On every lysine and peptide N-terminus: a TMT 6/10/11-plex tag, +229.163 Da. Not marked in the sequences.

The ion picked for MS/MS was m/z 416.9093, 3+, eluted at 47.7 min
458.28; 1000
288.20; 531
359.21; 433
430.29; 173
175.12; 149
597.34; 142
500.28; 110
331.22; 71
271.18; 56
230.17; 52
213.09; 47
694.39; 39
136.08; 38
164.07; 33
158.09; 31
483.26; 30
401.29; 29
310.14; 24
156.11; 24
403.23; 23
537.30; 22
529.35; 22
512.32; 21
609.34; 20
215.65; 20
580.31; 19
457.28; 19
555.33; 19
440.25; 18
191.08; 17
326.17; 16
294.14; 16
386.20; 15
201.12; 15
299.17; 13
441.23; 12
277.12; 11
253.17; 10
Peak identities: 175.12 y1 +R, 288.20 y2 +L, 403.23 y3 +D, 500.28 y4 +P, 597.34 y5 +P, 299.17 y5^2, 694.39 y6 +P, 359.21 b1 +E, 458.28 b2 +V, 555.33 b3 +P, 158.09 y1-NH3, 271.18 y2-NH3, 386.20 y3-NH3, 483.26 y4-NH3, 580.31 y5-NH3, 331.22 a1, 430.29 a2, 213.09 PD internal, 310.14 PPD internal, 326.17 PDL internal, 230.17 tag ion
Interpretation: EVPPPPDLR, 99%
Modified residues: only the fixed ones; Molecular formula: C54[13C]4H94N13[15N]O16; Precursor error: -1.3 ppm; Explained intensity: 90%; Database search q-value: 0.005; Source protein: Stretchin-Mlck, isoform R (Strn-Mlck, A1ZA73); Location: 1498-1506; Taxon: Drosophila melanogaster; Stretches of unproven order: none

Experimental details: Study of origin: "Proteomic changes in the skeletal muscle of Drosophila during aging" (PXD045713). Derived from Drosophila melanogaster. Peptides were generated by digestion with trypsin. Instrument: Orbitrap Fusion; fragmentation: HCD.